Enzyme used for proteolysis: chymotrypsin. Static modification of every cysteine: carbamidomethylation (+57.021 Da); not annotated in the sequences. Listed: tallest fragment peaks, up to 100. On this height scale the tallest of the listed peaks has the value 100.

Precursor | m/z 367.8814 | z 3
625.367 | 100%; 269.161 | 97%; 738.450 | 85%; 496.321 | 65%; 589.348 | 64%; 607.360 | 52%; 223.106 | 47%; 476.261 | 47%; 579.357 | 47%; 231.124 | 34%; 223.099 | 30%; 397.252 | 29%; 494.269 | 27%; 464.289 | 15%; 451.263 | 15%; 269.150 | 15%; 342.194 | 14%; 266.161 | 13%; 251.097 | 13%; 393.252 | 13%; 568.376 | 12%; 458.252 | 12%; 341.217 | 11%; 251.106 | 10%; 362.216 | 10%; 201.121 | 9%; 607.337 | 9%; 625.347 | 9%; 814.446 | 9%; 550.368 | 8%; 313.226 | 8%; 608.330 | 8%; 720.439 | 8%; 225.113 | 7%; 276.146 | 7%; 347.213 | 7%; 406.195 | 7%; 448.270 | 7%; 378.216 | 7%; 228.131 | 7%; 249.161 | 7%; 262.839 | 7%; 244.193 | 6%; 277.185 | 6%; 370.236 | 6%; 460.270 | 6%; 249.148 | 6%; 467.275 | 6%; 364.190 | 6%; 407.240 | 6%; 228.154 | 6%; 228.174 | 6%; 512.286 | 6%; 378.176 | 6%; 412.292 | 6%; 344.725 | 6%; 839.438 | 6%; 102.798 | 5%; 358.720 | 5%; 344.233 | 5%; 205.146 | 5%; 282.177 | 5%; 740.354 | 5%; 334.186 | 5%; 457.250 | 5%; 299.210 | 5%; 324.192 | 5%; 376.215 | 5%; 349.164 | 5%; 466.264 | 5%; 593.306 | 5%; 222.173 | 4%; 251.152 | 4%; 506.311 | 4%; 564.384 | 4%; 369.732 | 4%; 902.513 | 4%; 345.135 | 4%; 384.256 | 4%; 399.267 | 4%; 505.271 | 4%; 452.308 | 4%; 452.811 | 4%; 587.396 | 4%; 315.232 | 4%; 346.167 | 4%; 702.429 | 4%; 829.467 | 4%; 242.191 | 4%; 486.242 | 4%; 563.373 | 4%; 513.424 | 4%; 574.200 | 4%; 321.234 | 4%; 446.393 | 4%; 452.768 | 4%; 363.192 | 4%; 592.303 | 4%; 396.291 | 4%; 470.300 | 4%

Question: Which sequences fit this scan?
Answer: LSYLEVKHL
Posterior probability: 0.99

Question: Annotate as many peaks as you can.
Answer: 201.121 b2 | 251.152 y2-18 | 269.161 y2 | 364.190 b3 | 369.732 y6^2+ | 397.252 y3 | 406.195 int(YLE) | 451.263 y7^2+ | 470.300 int(LEVK) | 496.321 y4 | 607.360 y5-18 | 608.330 y5-17 | 625.367 y5 | 720.439 y6-18 | 738.450 y6

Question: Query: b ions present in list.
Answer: b2 and b3.

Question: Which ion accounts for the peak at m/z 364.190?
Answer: Assignment for m/z 364.190: b3, i.e. the first 3 residues (LSY), charge 1+.

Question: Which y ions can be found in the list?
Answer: y2, y3, y4, y5, y6 and y7.

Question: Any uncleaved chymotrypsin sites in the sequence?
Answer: The count is 3, after L1, Y3 and L4.